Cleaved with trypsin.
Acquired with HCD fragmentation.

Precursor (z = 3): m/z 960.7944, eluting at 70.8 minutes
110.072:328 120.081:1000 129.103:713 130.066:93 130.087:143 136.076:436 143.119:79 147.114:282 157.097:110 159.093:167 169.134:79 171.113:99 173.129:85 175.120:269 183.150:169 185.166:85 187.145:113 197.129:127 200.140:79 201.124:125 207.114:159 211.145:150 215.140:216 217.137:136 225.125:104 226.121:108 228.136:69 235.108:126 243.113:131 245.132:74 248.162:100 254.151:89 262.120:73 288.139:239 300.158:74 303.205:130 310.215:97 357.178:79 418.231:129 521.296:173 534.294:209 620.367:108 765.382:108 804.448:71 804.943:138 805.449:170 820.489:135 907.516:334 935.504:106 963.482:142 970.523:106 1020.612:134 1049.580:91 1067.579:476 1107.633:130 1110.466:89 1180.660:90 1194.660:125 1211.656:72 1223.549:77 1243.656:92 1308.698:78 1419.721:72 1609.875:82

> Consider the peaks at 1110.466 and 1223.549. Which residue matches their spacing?
The spacing of 113.083 matches leucine or isoleucine (L/I), whose residue mass is 113.084.

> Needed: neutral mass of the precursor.
Taking the proton mass 1.00728 off the m/z and then multiplying by 3 gives 2879.361 Da.

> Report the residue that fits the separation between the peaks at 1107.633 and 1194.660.
Gap of 87.027 observed, consistent with residue mass 87.032 for serine (S).

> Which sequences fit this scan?
FSGSDEEKTEIDSFNSSLSSLVSSVTK
How sure: almost certain

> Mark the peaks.
147.114 y_1
248.162 y_2
521.296 y_5
620.367 y_6
820.489 y_8
907.516 y_9
1020.612 y_10
1107.633 y_11
1194.660 y_12
1308.698 y_13
235.108 b_2
1110.466 b_10
1223.549 b_11
129.103 y_1-H2O
130.087 y_1-NH3
207.114 a_2
120.081 Imm-F

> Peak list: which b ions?
b2, b10 and b11.